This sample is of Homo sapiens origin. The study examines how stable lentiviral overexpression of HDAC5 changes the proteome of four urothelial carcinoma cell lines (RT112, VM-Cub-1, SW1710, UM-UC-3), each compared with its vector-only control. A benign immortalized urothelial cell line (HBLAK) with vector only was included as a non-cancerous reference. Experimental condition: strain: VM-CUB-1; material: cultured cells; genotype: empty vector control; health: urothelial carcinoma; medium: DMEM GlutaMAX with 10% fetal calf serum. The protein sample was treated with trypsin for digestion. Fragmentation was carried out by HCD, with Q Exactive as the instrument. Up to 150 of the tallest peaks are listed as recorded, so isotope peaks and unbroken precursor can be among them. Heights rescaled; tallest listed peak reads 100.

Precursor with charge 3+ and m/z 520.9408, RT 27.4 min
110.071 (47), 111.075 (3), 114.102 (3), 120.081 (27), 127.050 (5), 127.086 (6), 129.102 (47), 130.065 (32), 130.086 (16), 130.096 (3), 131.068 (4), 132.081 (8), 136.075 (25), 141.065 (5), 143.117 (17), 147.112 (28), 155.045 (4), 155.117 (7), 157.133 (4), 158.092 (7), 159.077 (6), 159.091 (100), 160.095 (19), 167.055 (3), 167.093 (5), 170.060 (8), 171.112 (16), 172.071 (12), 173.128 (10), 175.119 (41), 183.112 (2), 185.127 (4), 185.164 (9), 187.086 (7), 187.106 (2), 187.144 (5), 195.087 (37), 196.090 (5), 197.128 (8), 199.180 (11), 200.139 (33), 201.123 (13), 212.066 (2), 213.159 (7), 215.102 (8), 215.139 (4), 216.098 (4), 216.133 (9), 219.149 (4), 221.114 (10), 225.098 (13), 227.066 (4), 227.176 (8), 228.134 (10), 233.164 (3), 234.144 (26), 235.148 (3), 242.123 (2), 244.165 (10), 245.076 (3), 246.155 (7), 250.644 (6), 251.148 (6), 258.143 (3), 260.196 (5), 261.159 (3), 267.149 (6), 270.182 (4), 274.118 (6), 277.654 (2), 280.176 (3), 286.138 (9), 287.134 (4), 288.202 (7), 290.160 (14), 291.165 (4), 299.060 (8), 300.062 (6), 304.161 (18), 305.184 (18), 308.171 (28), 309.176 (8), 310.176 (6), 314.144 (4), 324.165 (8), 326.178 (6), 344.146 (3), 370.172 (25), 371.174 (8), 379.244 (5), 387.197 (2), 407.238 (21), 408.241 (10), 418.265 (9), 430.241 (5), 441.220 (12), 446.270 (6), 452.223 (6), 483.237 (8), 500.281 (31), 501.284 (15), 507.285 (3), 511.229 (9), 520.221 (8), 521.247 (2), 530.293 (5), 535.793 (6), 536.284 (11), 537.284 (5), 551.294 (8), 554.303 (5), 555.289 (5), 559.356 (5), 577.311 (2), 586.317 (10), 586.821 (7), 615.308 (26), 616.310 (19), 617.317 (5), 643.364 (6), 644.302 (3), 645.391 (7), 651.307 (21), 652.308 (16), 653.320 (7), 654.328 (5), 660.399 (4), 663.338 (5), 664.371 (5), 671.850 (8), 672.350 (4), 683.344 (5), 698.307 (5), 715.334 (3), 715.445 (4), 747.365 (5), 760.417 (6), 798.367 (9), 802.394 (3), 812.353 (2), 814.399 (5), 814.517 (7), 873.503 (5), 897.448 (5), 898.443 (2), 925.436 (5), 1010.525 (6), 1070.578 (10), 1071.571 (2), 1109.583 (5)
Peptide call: (cam)-GISHVIVDEIHER
Certainty: 0.45
Runners-up: GISH(cam)VIVDEIHER [0.30]
Localization is not certain.
Neutral mass: 1559.801 Da
Peak assignments (top candidate): 110.071 imm. H; 175.119 y(1); 200.139 a(2); 615.308 y(10)-NH3^2; 304.161 y(2); 441.220 y(3); 536.284 y(4)-H2O; 221.114 y(3)^2; 228.134 b(2); 798.367 y(6); 324.165 internal SHV; 551.294 b(5); 158.092 y(1)-NH3; 1010.525 y(8); 267.149 b(5)-H2O^2; 452.223 b(4); 1109.583 y(9); 683.344 y(5); 537.284 y(4)-H2O isotope; 897.448 y(7); 554.303 y(4); 664.371 b(6); 287.134 y(2)-NH3; 111.075 imm. H isotope; 344.146 internal VDE; 898.443 y(7) isotope; 277.654 y(4)^2